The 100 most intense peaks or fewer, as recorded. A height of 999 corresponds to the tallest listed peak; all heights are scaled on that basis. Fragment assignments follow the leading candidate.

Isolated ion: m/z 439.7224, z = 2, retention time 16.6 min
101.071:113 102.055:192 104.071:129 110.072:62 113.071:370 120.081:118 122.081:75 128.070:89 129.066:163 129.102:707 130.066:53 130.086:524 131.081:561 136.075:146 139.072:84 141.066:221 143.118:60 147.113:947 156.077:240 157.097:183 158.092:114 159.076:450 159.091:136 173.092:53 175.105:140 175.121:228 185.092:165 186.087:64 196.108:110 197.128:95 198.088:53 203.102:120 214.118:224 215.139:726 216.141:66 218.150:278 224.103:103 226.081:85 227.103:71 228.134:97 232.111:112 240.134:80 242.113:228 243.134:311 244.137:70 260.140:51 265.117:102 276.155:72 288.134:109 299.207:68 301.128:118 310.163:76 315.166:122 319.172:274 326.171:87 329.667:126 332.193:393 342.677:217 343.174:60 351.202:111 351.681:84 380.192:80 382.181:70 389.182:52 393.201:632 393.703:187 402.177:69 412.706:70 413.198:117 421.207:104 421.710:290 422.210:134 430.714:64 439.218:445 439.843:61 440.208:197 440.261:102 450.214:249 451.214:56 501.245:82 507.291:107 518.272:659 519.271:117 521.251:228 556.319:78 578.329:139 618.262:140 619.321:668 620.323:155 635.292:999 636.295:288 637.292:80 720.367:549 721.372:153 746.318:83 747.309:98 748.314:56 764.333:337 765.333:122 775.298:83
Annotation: y1 +K at 147.113; y2 +A at 218.150; y3 +N at 332.193; y4 +W at 518.272; y5 +T at 619.321; y5++ at 310.163; y6 +T at 720.367; b2 +GT at 159.076; y1-H2O at 129.102; y1-NH3 at 130.086; y3-NH3 at 315.166; y4-NH3 at 501.245; y6-H2O++ at 351.681; b2-H2O at 141.066; b3-H2O at 242.113; a2 at 131.081; parent-H2O++ at 430.714; int. TTW at 389.182; int. TWN at 402.177; immonium W at 159.091; y4 M+1 at 519.271; y5 M+1 at 620.323; y6 M+1 at 721.372
Peptide call: GTTTWNAK 99%
Modified residues: none
Theoretical neutral mass: 877.4294 Da
Backbone bonds with an ion: 6 of 7
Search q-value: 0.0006
Stretches of unproven order: G1-T2

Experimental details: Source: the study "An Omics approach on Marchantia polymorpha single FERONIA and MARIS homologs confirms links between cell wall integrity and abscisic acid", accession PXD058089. Sample source (organism): Marchantia polymorpha. Experimental condition: run type: fraction series; material: thallus with rhizoids; pooled conditions: Tak-1, Tak-2, Mpfer-1, Mpmri-1; extract: strong cation exchange fractionation; fraction: SCX fraction 6. Digestion protease: trypsin. Instrument = Q Exactive Plus; fragmentation = HCD.